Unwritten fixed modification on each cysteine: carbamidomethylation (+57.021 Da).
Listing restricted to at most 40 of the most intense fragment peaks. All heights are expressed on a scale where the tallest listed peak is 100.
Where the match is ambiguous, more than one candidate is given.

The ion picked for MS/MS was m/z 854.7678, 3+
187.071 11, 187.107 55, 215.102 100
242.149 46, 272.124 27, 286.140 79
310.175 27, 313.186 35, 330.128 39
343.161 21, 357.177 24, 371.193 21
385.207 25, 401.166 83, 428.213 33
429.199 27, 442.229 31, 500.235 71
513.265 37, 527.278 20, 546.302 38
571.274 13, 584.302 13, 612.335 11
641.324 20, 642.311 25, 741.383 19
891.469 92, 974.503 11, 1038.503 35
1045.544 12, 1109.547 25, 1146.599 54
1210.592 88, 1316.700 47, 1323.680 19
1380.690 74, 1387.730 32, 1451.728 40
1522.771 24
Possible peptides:
1. VDVDAVAAVAEAAGITAM(ox)PTFHVYK 98%
PTMs: oxidation on M18; Calculated monoisotopic mass: 2561.2836 Da; Error: -0.8 ppm; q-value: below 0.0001; Source protein: Thioredoxin H-type (TRXH, P80028)
Matched peaks:
* 187.07 = internal-DA
* 187.11 = a2
* 215.10 = b2
* 242.15 = internal-AVA
* 272.12 = internal-AEA
* 286.14 = internal-VDA
* 310.18 = y2
* 313.19 = internal-AVAA
* 330.13 = internal-DVD
* 343.16 = internal-AEAA
* 357.18 = internal-DAVA
* 371.19 = internal-AVAE
* 385.21 = internal-VDAV
* 401.17 = internal-DVDA
* 429.20 = b4
* 500.24 = b5
* 546.30 = y4
* 741.38 = b8
* 891.47 = y7
* 974.50 = y8-CH4SO
* 1038.50 = y8
* 1045.54 = y9-CH4SO
* 1109.55 = y9
* 1146.60 = y10-CH4SO
* 1210.59 = y10
* 1316.70 = y12-CH4SO
* 1323.68 = y11
* 1380.69 = y12
* 1387.73 = y13-CH4SO
* 1451.73 = y13
* 1522.77 = y14

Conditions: The material is from Chlamydomonas reinhardtii. Enzyme used for proteolysis: trypsin. MS/MS acquired on Orbitrap Fusion.